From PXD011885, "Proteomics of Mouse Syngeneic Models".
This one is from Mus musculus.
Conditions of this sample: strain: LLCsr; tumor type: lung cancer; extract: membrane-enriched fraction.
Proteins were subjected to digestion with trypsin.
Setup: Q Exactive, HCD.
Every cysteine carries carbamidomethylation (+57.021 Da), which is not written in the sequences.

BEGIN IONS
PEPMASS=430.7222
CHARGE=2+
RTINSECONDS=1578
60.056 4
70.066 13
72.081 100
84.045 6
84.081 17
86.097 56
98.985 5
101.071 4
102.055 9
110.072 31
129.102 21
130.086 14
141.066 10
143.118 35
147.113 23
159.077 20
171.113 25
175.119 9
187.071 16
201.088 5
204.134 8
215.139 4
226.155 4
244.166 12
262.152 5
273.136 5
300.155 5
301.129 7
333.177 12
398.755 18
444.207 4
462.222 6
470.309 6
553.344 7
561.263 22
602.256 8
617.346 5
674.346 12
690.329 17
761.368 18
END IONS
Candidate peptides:
1. VAEVEGEK (99%)
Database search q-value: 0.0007; Source protein: Mitochondrial proton/calcium exchanger protein (Letm1, Q9Z2I0); Protein's organism: Mus musculus
Fragment assignments: y1 +K (147.113), y3 +GE (333.177), y4 +E (462.222), y6 +EV (690.329), y7 +A (761.368), b2 +VA (171.113), b3 +E (300.155), y1-H2O (129.102), y1-NH3 (130.086), y4-H2O (444.207), a2 (143.118), int. EG-CO (159.077), int. EG (187.071), int. AE (201.088), imm. V (72.081), imm. E-H2O (84.045), imm. K-NH3 (84.081), imm. E (102.055)